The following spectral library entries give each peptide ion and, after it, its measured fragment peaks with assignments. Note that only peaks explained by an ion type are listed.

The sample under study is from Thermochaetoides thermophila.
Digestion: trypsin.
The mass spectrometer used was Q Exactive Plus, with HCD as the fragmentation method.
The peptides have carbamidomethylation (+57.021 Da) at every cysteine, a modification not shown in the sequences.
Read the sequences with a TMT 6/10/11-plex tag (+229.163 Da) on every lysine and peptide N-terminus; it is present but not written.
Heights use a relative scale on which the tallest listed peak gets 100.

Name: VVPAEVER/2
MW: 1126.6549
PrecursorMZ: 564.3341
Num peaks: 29
112.0865 7 imm(R-17)
158.0921 13 y1-17
175.1185 92 y1
229.1178 6 internal-EV
230.1695 78 tag ion
287.1342 14 y2-17
298.1388 11 internal-PAE
301.2426 35 a1
304.1608 7 y2
329.2375 80 b1
386.2019 7 y3-17
397.2069 11 internal-VPAE
400.3107 10 a2
403.2285 41 y3
428.3057 83 b2
526.2497 4 internal-PAEVE
555.3288 4 precursor-18^2+
555.8275 6 precursor-18^2+ isotope
596.3963 20 b4
603.3074 4 y5
683.3369 10 y6-17
697.4402 12 a5
700.3607 100 y6
725.4382 94 b5
782.3994 7 y7-17
799.4294 89 y7
824.5071 34 b6
925.5536 6 a7
953.5503 37 b7
Confidence in the match: high

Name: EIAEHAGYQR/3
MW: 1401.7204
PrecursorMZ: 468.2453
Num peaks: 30
110.0710 75 imm(H)
136.0750 5 imm(Y)
158.0914 3 y1-17
175.1184 20 y1
181.1073 2 internal-HA-28
209.1026 5 internal-HA
230.1695 19 tag ion
267.1078 3 internal-EH
286.1512 7 y2-17
303.1767 4 y2
331.2163 3 a1
359.2116 10 b1
366.1814 17 y6^2+
396.2146 3 b5-18^2+
405.2197 29 b5^2+
440.7381 5 b6^2+
444.2998 4 a2
466.2417 5 y3
472.2950 22 b2
506.2329 2 y4-17
515.3390 4 a3
523.2608 59 y4
543.3325 38 b3
577.2737 4 y5-17
594.2979 83 y5
644.3801 16 a4
672.3751 100 b4
731.3560 13 y6
860.4000 4 y7
931.4373 3 y8
Confidence in the match: high

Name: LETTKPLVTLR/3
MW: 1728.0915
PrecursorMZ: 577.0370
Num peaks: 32
158.0913 11 y1-17
175.1184 100 y1
230.1694 86 tag ion
271.1751 15 y2-17
288.2020 8 y2
310.2117 6 internal-PLV
315.2576 13 a1
343.2540 29 b1
372.2221 13 y3-17
386.2582 8 y8^3+
389.2486 9 y3
472.2940 27 b2
507.3232 6 b5-18^2+
516.3268 94 b5^2+
528.3589 10 y7^2+
571.0342 21 precursor-18^3+
573.3442 13 b3
578.8818 11 y8^2+
601.3940 8 y5
620.8948 6 y9-17^2+
621.3957 68 b7^2+
629.4089 35 y9^2+
656.3877 6 b4-18
670.9294 64 b8^2+
674.3881 9 b4
693.9299 51 y10^2+
698.4560 58 y6
712.4473 38 b9-18^2+
721.4536 80 b9^2+
768.9889 10 b10-18^2+
777.9885 49 b10^2+
1257.8047 5 y9
Confidence in the match: high

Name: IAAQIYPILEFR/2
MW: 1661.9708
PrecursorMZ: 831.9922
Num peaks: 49
112.0864 3 imm(R-17)
120.0804 16 imm(F)
136.0753 19 imm(Y)
158.0919 7 y1-17
175.1185 31 y1
183.1488 8 internal-PI-28
211.1435 10 internal-PI
230.1695 100 tag ion
243.1335 5 internal-LE
271.1391 5 internal-AAQ
305.1597 12 y2-17
315.2582 45 a1
322.1862 64 y2
324.2266 8 internal-PIL
343.2530 60 b1
384.2226 4 internal-AAQI
386.2956 7 a2
414.2902 46 b2
434.2018 3 y3-17
451.2285 4 y3
453.2689 9 internal-PILE
457.3319 5 a3
485.3272 36 b3
547.2833 7 y4-17
564.3113 6 y4
585.3917 13 a4
600.3420 3 internal-PILEF
613.3856 74 b4
698.4760 10 a5
726.4697 70 b5
757.4225 9 y6-17
774.4492 35 y6
822.9886 5 precursor-18^2+
823.4800 10 precursor-17^2+
823.9808 11 precursor-17^2+ isotope
861.5404 7 a6
889.5327 69 b6
920.4851 5 y7-17
937.5130 35 y7
986.5857 3 b7
1050.5964 24 y8
1071.6759 3 a8
1099.6675 11 b8
1161.6282 6 y9-17
1178.6539 21 y9
1212.7538 5 b9
1249.6914 34 y10
1320.7286 61 y11
1341.8003 10 b10
Confidence in the match: high